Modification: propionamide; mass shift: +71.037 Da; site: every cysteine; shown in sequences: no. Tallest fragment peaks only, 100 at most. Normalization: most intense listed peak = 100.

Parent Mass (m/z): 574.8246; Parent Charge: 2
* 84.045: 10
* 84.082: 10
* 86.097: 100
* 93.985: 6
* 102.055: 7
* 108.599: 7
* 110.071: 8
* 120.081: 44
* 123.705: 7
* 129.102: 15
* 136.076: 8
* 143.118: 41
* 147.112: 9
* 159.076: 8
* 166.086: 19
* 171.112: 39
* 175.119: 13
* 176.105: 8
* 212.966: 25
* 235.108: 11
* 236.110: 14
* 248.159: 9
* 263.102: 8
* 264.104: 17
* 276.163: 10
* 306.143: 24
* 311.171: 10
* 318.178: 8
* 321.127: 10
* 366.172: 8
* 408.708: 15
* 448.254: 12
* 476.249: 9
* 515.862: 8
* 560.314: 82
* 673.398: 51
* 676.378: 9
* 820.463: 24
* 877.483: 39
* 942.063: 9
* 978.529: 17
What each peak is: 86.097 imm. L/I, 560.314 y5, 673.398 y6, 120.081 imm. F, 143.118 a2, 171.112 b2, 877.483 y8, 820.463 y7, 306.143 internal TGF, 978.529 y9, 175.119 y1, 448.254 a5, 311.171 b4-H2O, 276.163 y2, 84.045 imm. Q-NH3, 476.249 b5, 159.076 internal TG, 318.178 internal GFL
Possible identities:
1) GLTGFLGQVTR	0.99
Mods: none; Monoisotopic mass: 1147.6350 Da; Precursor error: -0.3 ppm; Bond coverage: 7 of 10; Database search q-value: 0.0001; Source protein: Bcl-2 homologous antagonist/killer (BAK1, F6Q2T9); Organism: Bos taurus

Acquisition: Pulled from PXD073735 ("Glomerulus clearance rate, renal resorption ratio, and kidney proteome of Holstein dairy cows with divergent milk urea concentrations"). Sample species: Bos taurus. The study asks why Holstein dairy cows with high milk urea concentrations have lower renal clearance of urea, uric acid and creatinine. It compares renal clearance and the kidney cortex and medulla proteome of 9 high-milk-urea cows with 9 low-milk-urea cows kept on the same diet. Kidney cortex and medulla powder was lysed, separated by SDS-PAGE, and each lane cut into 10 slices for in-gel trypsin digestion. Peptides were run on EASY-nLC 1200 C18 nanoLC with a Q Exactive HF Orbitrap; slice data merged per animal. Recorded for this sample: strain: German Holstein; material: kidney cortex and medulla; medium: total mixed ration, 15% crude protein. Proteins were proteolysed with trypsin. The instrument in this experiment was Q Exactive HF.